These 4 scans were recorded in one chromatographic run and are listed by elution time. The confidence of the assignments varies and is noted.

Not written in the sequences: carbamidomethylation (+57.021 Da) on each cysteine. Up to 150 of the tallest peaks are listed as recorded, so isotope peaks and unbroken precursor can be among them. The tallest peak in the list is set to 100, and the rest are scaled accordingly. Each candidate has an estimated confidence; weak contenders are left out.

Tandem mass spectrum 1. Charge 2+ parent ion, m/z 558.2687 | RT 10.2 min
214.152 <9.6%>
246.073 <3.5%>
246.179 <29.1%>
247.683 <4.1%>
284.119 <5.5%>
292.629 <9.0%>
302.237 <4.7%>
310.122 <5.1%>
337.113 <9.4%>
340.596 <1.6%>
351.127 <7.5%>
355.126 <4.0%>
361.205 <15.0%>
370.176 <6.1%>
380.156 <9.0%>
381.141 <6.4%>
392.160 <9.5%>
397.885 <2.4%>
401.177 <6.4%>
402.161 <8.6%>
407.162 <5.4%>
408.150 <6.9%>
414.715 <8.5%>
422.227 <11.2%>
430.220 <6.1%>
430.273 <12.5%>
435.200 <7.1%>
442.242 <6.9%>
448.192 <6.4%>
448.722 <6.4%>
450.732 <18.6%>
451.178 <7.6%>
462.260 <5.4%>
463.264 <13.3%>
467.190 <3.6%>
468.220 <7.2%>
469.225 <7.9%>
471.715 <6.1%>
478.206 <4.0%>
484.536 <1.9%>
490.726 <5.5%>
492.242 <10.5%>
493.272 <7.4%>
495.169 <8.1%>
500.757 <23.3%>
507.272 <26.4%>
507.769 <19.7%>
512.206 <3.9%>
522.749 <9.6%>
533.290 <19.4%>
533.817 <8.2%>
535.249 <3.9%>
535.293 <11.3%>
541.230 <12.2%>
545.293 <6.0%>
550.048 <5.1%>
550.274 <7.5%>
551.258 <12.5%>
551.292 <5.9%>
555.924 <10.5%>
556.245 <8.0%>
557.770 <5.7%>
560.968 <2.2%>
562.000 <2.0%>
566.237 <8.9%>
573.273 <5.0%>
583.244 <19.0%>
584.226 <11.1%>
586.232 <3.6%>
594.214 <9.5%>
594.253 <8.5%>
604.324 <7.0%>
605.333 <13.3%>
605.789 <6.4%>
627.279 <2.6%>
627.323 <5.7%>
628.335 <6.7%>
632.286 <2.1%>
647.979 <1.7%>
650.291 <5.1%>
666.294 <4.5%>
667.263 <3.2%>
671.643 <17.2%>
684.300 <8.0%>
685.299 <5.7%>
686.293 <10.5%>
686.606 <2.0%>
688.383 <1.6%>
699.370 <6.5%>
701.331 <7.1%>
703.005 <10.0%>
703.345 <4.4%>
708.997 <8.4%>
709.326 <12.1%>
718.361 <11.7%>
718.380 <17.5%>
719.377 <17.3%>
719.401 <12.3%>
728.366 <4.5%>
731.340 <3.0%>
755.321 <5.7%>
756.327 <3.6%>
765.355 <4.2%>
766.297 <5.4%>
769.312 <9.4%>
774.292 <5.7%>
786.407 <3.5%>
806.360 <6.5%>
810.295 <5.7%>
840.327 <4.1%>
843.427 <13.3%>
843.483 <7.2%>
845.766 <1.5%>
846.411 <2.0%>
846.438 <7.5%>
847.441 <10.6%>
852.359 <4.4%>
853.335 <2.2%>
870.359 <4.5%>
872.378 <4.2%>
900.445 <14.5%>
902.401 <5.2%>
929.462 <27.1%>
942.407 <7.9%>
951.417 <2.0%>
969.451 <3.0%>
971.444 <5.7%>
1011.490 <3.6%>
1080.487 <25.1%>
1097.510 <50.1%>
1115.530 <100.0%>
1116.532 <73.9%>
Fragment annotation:
- 1115.530: precursor
- 1116.532: precursor isotope
- 246.179: y2
- 929.462: y9
- 500.757: y10 2+
- 533.290: y5
- 583.244: b6
- 718.380: y7
- 361.205: y3
- 492.242: y10-NH3 2+
- 380.156: b4-H2O
- 414.715: y8-H2O 2+
- 846.438: y8
- 701.331: y7-NH3
- 604.324: y6
- 381.141: b4-NH3
- 755.321: b8
- 462.260: y4
- 870.359: b9
- 852.359: b9-H2O
- 512.206: b5
- 756.327: b8 isotope
- 853.335: b9-NH3
- 951.417: b10-H2O
Proposed sequence: DAT[Dehydrated]QNAATDVK, 80% / D[Dehydrated]ATQNAATDVK, 5%

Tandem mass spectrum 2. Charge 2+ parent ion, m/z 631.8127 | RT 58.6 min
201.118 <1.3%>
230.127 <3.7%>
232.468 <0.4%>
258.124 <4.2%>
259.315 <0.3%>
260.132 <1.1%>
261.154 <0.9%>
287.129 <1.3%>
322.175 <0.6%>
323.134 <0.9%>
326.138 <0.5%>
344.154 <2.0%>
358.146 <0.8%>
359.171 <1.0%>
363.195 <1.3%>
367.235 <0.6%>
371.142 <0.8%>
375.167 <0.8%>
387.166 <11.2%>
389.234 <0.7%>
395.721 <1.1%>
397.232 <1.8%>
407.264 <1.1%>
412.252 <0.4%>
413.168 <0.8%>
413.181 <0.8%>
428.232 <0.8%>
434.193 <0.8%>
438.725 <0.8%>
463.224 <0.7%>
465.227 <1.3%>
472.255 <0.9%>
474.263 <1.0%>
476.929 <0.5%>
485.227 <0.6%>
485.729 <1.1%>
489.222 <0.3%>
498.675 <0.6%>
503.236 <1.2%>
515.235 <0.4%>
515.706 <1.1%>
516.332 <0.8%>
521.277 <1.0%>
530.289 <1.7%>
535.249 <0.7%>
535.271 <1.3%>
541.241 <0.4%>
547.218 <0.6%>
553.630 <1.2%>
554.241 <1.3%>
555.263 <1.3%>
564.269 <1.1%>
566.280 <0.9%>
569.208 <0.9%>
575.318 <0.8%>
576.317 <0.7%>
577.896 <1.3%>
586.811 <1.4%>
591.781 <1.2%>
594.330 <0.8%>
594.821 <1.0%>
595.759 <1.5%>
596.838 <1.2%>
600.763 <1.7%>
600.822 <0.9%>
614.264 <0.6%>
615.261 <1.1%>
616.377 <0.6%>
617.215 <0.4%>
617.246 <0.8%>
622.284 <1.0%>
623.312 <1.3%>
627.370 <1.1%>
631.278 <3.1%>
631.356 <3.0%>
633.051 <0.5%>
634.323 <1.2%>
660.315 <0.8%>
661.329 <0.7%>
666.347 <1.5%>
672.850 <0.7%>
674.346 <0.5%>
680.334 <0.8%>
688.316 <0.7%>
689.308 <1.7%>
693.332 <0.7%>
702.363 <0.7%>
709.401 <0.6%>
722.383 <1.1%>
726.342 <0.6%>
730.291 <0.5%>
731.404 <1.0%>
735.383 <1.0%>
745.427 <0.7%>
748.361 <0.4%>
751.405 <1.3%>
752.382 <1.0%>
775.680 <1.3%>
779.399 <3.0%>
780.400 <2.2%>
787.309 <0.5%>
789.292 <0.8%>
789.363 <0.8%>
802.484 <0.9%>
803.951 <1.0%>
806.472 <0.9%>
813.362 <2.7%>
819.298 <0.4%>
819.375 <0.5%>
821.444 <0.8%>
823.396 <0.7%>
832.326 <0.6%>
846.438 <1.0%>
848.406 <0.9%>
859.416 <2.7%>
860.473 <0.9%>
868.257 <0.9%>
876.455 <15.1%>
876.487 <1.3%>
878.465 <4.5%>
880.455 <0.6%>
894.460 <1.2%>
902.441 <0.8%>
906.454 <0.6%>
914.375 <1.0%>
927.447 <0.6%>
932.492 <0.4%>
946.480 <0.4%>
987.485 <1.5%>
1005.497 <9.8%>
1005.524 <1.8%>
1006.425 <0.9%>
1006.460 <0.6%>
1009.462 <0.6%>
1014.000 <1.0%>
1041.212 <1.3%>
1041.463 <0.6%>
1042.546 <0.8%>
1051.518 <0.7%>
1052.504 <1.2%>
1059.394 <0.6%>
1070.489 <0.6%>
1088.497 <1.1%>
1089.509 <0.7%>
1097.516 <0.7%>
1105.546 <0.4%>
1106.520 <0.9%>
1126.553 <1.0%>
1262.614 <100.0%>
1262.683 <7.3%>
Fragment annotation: nothing assigned
Proposed sequence: no peptide assigned

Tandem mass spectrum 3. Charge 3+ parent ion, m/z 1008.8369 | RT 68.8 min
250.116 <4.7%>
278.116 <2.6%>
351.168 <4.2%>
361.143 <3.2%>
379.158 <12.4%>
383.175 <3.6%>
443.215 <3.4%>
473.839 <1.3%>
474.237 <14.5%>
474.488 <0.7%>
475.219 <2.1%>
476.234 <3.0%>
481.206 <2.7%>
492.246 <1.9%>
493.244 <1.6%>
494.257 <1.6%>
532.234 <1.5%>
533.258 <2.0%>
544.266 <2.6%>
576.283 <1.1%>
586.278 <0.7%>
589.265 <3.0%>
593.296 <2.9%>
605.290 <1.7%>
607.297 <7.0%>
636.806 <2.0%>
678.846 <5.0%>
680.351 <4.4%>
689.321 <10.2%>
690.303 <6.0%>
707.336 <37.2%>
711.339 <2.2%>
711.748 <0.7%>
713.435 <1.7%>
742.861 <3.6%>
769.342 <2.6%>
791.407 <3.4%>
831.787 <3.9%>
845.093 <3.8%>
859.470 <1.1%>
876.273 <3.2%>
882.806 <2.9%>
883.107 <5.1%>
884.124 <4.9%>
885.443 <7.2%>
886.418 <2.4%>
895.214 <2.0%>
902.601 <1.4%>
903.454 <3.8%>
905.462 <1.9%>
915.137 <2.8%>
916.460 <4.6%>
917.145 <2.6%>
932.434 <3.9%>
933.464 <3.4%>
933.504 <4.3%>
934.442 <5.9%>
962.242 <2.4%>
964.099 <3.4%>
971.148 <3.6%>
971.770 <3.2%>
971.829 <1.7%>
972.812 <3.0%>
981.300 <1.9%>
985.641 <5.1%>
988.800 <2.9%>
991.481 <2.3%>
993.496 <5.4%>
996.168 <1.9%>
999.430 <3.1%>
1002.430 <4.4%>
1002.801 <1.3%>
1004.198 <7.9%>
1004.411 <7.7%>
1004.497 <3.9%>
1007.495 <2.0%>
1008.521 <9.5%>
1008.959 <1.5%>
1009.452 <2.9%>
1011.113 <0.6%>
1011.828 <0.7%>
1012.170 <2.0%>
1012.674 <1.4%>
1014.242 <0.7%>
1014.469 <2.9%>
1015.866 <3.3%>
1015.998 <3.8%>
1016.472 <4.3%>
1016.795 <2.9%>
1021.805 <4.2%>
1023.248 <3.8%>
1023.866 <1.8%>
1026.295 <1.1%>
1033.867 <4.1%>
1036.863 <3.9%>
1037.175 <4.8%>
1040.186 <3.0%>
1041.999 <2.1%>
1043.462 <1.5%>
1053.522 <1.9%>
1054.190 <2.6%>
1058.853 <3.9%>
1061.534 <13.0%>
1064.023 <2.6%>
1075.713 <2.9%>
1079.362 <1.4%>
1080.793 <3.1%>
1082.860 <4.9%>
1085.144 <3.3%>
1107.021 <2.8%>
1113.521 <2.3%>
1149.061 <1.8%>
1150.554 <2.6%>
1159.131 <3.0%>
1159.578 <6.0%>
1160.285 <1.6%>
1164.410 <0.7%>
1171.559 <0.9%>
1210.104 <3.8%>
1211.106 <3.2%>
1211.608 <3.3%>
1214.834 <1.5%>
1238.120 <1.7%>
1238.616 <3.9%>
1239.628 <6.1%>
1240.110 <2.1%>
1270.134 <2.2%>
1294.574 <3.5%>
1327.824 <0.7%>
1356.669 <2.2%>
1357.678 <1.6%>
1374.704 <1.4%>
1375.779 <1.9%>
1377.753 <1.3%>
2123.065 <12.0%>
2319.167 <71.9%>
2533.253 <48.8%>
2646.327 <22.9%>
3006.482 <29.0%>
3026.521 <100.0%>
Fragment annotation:
- 2533.253: y24
- 707.336: b7
- 2646.327: y25
- 474.237: b4-H2O
- 1061.534: y19 2+
- 379.158: b3
- 689.321: b7-H2O
- 885.443: b9-H2O
- 690.303: b7-NH3
- 1159.578: y21 2+
- 678.846: y11 2+
- 250.116: a2
- 916.460: y7-NH3
- 933.504: y7
- 351.168: a3
- 1004.497: y18-NH3 2+
- 1238.616: y23 2+
- 903.454: b9
- 1210.104: y22 2+
- 361.143: b3-H2O
- 589.265: b6-NH3
- 278.116: b2
- 886.418: b9-NH3
- 1356.669: y11
- 475.219: b4-NH3
- 492.246: b4
- 1357.678: y11 isotope
- 494.257: internal PN[Deamidated]AIP
- 532.234: b5-NH3
Proposed sequence: NYTIGGTPVPGQSPN[Deamidated]AIPNPDLKWEETK, 75% / NYTIGGTPVPGQ[Deamidated]SPNAIPNPDLKWEETK, 10% / something else, 15%

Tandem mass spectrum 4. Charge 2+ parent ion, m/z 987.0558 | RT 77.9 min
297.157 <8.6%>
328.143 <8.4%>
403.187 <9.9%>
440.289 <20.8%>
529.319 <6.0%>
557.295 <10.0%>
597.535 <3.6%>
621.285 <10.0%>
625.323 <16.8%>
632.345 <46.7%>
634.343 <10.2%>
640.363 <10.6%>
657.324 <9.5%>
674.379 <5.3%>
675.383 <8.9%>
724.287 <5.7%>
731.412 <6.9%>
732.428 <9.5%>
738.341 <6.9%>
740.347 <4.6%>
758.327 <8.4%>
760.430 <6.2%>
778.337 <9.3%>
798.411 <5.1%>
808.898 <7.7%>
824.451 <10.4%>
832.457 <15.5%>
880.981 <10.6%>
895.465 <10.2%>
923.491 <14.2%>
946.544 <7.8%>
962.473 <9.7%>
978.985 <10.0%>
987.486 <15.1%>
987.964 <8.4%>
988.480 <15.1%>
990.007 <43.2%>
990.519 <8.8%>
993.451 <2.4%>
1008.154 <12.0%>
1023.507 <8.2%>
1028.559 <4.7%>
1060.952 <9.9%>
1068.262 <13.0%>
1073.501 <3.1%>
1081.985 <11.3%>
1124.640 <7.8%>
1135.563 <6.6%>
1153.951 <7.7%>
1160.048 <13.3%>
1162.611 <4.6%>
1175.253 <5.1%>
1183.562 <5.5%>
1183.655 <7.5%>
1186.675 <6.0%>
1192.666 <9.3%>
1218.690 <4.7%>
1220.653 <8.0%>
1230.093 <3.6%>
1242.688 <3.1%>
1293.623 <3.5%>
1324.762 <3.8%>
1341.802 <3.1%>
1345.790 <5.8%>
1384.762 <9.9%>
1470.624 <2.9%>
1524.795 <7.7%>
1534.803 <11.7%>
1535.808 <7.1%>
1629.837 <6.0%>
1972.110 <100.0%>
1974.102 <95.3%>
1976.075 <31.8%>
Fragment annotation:
- 632.345: y6
- 440.289: b4
- 625.323: b6-NH3
- 832.457: y8
- 880.981: y17 2+
- 824.451: y16 2+
- 1124.640: b11-NH3
- 731.412: y7
- 1629.837: y16-H2O
- 1028.559: b10
- 1218.690: y12
- 1324.762: b13-NH3
- 1242.688: b12
Proposed sequence: VILNN[Deamidated]SLSSVITVPMASVK, 65% / VILN[Deamidated]NSLSSVITVPMASVK, 10% / something else, 25%

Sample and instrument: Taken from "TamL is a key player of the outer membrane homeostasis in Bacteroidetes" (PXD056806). Sample origin: Flavobacterium johnsoniae. Conditions of this sample: medium: CYE medium. The digestion used trypsin. The mass spectrometer was timsTOF Pro.